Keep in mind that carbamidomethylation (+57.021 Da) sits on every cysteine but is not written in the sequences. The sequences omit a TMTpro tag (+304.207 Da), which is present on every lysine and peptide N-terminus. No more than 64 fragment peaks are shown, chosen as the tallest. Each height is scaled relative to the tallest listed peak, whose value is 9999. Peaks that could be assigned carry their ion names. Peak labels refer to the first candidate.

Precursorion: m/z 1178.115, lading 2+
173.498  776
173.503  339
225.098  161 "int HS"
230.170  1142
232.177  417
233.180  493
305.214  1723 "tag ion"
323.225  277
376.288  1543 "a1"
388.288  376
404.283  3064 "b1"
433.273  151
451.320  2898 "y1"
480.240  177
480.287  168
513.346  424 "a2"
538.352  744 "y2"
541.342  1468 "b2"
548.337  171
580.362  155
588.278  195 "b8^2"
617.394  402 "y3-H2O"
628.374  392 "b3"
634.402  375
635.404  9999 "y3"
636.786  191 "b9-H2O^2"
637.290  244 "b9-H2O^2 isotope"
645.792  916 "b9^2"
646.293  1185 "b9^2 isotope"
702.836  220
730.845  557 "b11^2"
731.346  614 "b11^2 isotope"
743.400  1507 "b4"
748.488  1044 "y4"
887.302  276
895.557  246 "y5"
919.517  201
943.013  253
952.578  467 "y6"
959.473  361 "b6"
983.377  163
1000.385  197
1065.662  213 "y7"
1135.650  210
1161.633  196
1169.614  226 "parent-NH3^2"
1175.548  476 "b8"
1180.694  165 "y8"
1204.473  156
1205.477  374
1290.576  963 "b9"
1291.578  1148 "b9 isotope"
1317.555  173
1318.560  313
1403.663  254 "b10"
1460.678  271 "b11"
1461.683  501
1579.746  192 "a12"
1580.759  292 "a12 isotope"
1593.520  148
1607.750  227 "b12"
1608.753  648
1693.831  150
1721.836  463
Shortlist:
- VHSDSETDDIGFIPSK - 99%
Molecular formula: C91[13C]14H165N21[15N]4O35; Calculated mass: 2354.2251 Da

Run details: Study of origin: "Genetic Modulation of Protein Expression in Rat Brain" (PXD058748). The sample was obtained from Rattus norvegicus. Sample details: material: whole brain. The proteins were cleaved with trypsin. Precursors were fragmented using HCD; instrument: Orbitrap Fusion.